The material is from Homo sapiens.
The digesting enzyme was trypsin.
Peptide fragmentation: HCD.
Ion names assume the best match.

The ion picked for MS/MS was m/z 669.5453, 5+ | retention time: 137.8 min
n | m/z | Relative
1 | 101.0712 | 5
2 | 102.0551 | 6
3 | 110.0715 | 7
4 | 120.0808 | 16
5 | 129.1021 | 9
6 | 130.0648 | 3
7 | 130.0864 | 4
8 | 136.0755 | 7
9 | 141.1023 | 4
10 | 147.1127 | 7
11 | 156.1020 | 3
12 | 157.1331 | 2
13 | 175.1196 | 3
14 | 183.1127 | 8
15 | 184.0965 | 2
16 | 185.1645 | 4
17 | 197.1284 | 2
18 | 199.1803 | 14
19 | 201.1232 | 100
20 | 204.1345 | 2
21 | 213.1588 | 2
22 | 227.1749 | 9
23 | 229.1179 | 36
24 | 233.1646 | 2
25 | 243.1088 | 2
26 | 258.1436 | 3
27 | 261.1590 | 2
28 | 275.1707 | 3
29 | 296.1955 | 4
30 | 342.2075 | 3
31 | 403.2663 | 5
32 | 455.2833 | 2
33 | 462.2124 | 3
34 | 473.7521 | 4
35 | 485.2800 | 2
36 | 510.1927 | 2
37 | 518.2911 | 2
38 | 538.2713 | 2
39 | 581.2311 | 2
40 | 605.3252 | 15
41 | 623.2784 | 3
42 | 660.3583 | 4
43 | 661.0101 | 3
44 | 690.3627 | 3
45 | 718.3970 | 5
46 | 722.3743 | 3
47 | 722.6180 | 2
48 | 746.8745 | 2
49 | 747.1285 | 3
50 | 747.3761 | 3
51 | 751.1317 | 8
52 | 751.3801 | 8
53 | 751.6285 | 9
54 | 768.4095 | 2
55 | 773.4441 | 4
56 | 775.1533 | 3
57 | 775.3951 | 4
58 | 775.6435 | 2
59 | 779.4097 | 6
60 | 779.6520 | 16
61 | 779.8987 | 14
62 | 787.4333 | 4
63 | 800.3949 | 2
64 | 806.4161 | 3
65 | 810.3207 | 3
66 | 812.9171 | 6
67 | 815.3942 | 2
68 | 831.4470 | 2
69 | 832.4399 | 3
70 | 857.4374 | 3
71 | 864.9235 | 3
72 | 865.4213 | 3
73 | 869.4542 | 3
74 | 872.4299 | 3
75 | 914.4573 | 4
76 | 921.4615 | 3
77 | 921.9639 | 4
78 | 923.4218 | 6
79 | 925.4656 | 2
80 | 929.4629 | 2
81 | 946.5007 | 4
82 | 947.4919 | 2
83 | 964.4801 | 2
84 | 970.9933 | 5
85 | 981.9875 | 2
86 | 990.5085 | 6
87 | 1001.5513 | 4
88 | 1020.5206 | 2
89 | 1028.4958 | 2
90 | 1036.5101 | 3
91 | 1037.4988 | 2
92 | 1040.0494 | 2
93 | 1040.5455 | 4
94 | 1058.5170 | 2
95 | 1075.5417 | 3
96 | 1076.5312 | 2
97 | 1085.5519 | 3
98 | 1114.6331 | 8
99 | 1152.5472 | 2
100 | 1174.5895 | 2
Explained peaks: y1 (147.1127), y2 (275.1707), y3 (403.2663), y4 (518.2911), y5 (605.3252), y6 (718.3970), y7 (832.4399), y8 (946.5007), y8^2 (473.7521), y9 (1075.5417), y9^2 (538.2713), y10 (1174.5895), y14^2 (812.9171), y15^2 (869.4542), y17^2 (990.5085), y18^2 (1040.0494), y22^3 (831.4470), b2 (229.1179), b3 (342.2075), y1-H2O (129.1021), y1-NH3 (130.0864), y2-NH3 (258.1436), y8-NH3 (929.4629), y9-NH3 (1058.5170), y17-NH3^2 (981.9875), b20-NH3^2 (1076.5312), a2 (201.1232), int. LV-CO (185.1645), int. LI-CO (199.1803), int. LV (213.1588), int. LI (227.1749), int. NQ (243.1088), imm(Q) (101.0712), imm(E) (102.0551), imm(H) (110.0715), y18^2 13C (1040.5455)
Matches:
* DLIDEGHAATQLVNQLHDVVVENNLSDKQK picked at isotope +1 - 90%
Formula: C142H232N42O51
Calculated mass: 3341.6852 Da
Matched intensity: 53%
From protein: Replication factor C subunit 4 (RFC4, P35249)
Taxon: Homo sapiens